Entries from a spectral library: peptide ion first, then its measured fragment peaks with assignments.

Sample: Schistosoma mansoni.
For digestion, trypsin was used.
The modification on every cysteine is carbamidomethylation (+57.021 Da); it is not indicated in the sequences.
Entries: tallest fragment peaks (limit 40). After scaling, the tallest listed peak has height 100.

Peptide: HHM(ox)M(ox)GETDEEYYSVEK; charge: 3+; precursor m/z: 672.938
1837.154 | 16
1771.699 | 17
1579.856 | 100
1465.867 | 19
1162.491 | 14
1046.475 | 36 y8
1044.784 | 14
1040.622 | 14
969.532 | 29
959.447 | 13
917.426 | 21 y7
788.381 | 58 y6
712.398 | 24
691.260 | 14 b6-64
653.369 | 13
625.318 | 58 y5
517.183 | 13
462.255 | 25 y4
433.547 | 11
422.161 | 11 b3
394.971 | 22
375.224 | 10 y3
282.051 | 9
276.155 | 33 y2
275.125 | 19 b2
261.092 | 9
258.144 | 48 y2-18
258.099 | 8
244.165 | 55
244.093 | 21
219.768 | 8
217.081 | 15 internal TD
175.542 | 12
175.119 | 10
163.389 | 9
147.113 | 55 y1
Estimated confidence: 99%

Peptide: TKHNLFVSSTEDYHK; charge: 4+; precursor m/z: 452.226
966.413 | 85 y8
879.381 | 31 y7
792.358 | 100 y6
741.401 | 23 b6
729.424 | 27
705.332 | 30
691.303 | 64 y5
673.294 | 32 y5-18
658.387 | 36
562.263 | 78 y4
545.304 | 40
481.254 | 17 b4
458.296 | 33
447.236 | 60 y3
416.157 | 36 internal DYH
365.193 | 23 internal HNL
357.208 | 22
301.129 | 66 internal YH
284.172 | 100 y2
266.161 | 48 y2-18
252.109 | 37 internal HN
247.144 | 22 internal FV
231.124 | 38
228.098 | 19
219.149 | 77 internal FV-28
200.139 | 21
200.031 | 27
187.108 | 20 internal VS
183.113 | 19
175.119 | 24
175.071 | 30 internal SS
159.113 | 30 internal VS-28
157.061 | 19 internal SS-18
156.077 | 35
147.113 | 58 y1
147.076 | 33 internal SS-28
136.076 | 51 Imm-Y
130.086 | 40 y1-17
129.102 | 83 y1-18
129.066 | 26
Estimated confidence: 99%

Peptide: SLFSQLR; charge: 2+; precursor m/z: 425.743
738.891 | 1
650.362 | 90 y5
633.341 | 3 y5-17
632.352 | 4 y5-18
549.302 | 1
503.294 | 47 y4
486.267 | 3 y4-17
416.262 | 6 y3
399.235 | 1 y3-17
382.208 | 1
363.167 | 3 internal FSQ
345.156 | 2 internal FSQ-18
315.177 | 3
288.203 | 3 y2
271.176 | 4 y2-17
255.207 | 4
233.165 | 2
216.098 | 2 internal SQ
207.113 | 3
201.123 | 14 b2
199.027 | 3
175.119 | 11 y1
173.129 | 100 a2
169.097 | 1
159.092 | 1
147.113 | 1
136.076 | 2
129.102 | 3
120.081 | 31 Imm-F
110.072 | 2
101.071 | 6 Imm-Q
87.056 | 7
86.097 | 32 Imm-L/I
84.081 | 4
84.045 | 2 Imm-Q-17
75.335 | 1
72.082 | 3
70.066 | 6
60.045 | 4 a1
Estimated confidence: 99%

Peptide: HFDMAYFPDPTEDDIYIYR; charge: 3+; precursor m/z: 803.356
1573.030 | 13
1496.687 | 13 y12
1480.805 | 5
1399.629 | 10 y11
1284.611 | 100 y10
1266.601 | 18 y10-18
1198.546 | 6
1197.533 | 5
1187.552 | 34 y9
1124.451 | 11 b9
1086.509 | 38 y8
1074.468 | 36
1068.496 | 6 y8-18
1004.484 | 7
977.414 | 12
969.522 | 8
957.465 | 36 y7
912.372 | 32 b7
884.377 | 15 a7
842.442 | 22 y6
765.302 | 47 b6
737.307 | 18 a6
727.414 | 30 y5
614.329 | 27 y4
602.238 | 30 b5
575.314 | 8
574.243 | 6 a5
558.205 | 6 internal PTEDD
531.202 | 7 b4
451.268 | 7 y3
400.161 | 11 b3
382.151 | 5 b3-18
338.182 | 7 y2
285.135 | 13 b2
257.139 | 5 a2
213.087 | 19 internal PD
199.108 | 6 internal PT
185.092 | 7 internal PD-28
175.119 | 11 y1
171.113 | 6 internal PT-28
Estimated confidence: 99%